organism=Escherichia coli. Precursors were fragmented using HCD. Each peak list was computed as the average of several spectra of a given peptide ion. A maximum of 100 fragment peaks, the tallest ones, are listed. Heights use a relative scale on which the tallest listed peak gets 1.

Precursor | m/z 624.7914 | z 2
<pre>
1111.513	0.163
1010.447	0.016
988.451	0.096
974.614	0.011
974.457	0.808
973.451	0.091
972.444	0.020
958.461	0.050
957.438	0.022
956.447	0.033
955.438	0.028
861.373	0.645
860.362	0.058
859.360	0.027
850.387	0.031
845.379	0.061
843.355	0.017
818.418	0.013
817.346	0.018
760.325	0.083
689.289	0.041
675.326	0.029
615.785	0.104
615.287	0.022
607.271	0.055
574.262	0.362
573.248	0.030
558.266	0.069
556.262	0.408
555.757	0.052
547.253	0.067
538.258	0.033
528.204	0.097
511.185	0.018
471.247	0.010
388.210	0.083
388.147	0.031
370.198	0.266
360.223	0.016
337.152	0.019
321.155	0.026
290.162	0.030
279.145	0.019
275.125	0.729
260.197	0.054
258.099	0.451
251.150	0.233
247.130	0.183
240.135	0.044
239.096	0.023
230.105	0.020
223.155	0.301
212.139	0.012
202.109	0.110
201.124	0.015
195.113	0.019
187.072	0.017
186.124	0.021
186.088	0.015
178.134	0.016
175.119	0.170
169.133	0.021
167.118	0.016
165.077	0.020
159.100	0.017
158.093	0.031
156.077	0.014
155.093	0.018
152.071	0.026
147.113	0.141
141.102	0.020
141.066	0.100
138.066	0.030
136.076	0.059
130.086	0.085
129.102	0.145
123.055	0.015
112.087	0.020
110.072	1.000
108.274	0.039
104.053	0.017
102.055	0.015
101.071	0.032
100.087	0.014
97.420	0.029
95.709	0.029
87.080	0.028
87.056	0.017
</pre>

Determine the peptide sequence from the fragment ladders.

The 2+ precursor ion, m/z 624.7914, has neutral mass 1247.568 Da.

Take water plus a proton (19.018) as the start and read the y series from the C-terminus:
y1 175.119: +156.101 = R
y(n) 574.262: +399.143 = unidentified residues
y(n) 689.289: +115.027 = D
y(n) 760.325: +71.036 = A
y(n) 861.373: +101.048 = T
y(n) 974.457: +113.084 = L/I
y(n) 1111.513: +137.056 = H
Between the last y ion and the whole peptide (MH+): 137.06 = H

Take a proton (1.007) as the start and read the b series from the N-terminus:
b2 275.125: +274.118 = a gap consistent with H + H
b3 388.210: +113.085 = L/I
b(n) 675.326: +287.116 = a gap that may be T + W (this step gives no order)

These steps get as far as HHLTAD[399.143 Da]R, leaving the gaps open. I and L are not distinguished.

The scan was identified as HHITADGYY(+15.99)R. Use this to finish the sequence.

Gap 399.143 -> GYY(+15.99) (399.143)
Its calculated mass is 1247.568 Da, and the precursor gives 1247.568.

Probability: 99%
Fragment annotation: 110.072: Imm-H, 112.087: Imm-R-NH3, 136.076: Imm-Y, 158.093: y1-NH3, 175.119: y1, 187.072: internal-AD, 223.155: internal-HI-CO, 247.130: a2, 251.150: internal-HI, 275.125: b2, 337.152: y2-NH3, 370.198: b3-H2O, 388.210: b3, 471.247: b4-H2O, 547.253: y9-H2O^2+, 556.262: y9^2+, 574.262: y4, 615.785: precursor-H2O^2+, 675.326: b6, 689.289: y5, 760.325: y6, 843.355: y7-H2O, 861.373: y7, 956.447: y8-H2O, 957.438: y8-NH3, 974.457: y8, 1111.513: y9